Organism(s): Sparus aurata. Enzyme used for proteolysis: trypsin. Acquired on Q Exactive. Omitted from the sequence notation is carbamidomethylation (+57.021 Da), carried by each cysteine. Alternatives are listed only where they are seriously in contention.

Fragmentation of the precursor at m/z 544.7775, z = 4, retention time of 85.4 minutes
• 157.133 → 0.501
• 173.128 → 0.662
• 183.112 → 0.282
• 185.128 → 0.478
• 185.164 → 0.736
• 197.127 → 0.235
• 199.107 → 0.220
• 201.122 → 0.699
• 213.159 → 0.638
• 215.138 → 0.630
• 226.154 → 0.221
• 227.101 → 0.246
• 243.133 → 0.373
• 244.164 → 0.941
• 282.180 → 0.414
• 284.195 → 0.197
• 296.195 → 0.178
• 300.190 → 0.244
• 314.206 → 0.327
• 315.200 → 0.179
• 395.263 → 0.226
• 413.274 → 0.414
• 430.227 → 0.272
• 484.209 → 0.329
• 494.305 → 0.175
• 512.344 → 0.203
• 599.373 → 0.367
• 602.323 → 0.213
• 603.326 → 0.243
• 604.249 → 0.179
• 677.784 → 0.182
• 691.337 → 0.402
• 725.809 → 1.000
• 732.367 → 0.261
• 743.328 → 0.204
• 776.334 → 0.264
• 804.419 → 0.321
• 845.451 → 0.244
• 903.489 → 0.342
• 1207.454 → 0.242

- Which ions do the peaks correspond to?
  244.164 (y2), 315.200 (y3), 743.328 (y6), 725.809 (y12²⁺), 484.209 (y12³⁺), 776.334 (y13²⁺), 201.122 (b2), 300.190 (b3), 413.274 (b4), 512.344 (b5), 226.154 (y2-H2O), 604.249 (y10-NH3²⁺), 183.112 (b2-H2O), 282.180 (b3-H2O), 395.263 (b4-H2O), 173.128 (a2), 185.164 (int. VL-CO), 197.127 (int. LT-H2O), 199.107 (int. TP), 213.159 (int. VL), 215.138 (int. LT), 227.101 (int. PE), 296.195 (int. TVL-H2O), 314.206 (int. TVL)

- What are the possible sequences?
  1. VTVLVLTPEQSEHHCMAPK	very high, 99%

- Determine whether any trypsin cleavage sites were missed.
  The peptide contains none.